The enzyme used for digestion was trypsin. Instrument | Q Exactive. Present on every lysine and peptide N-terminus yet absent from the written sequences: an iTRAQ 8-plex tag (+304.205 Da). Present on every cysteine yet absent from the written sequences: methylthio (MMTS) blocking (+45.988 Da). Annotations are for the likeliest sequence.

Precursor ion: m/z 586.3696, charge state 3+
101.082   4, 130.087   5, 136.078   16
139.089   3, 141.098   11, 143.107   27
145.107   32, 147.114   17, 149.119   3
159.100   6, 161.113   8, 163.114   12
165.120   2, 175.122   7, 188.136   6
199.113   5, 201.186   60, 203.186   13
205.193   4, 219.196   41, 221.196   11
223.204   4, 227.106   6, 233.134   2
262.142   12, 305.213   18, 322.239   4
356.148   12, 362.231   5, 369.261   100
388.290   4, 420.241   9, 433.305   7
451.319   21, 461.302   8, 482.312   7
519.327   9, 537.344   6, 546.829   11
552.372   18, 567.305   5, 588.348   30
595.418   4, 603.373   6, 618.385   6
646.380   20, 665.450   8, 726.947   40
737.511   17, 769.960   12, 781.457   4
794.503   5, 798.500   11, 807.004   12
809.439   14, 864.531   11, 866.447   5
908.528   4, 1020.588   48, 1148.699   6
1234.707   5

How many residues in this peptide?
7 residues in total.

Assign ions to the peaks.
451.319: y1 +K | 552.372: y2 +T | 665.450: y3 +I | 794.503: y4 +E | 1020.588: y6 +PE | 737.511: b1 +K | 369.261: b1^2+ | 482.312: b3^2+ +PE | 546.829: b4^2+ +E | 603.373: b5^2+ +I | 433.305: y1-H2O | 356.148: int(PEE) | 305.213: intact tag

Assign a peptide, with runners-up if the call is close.
KPEEITK
P(correct): 0.98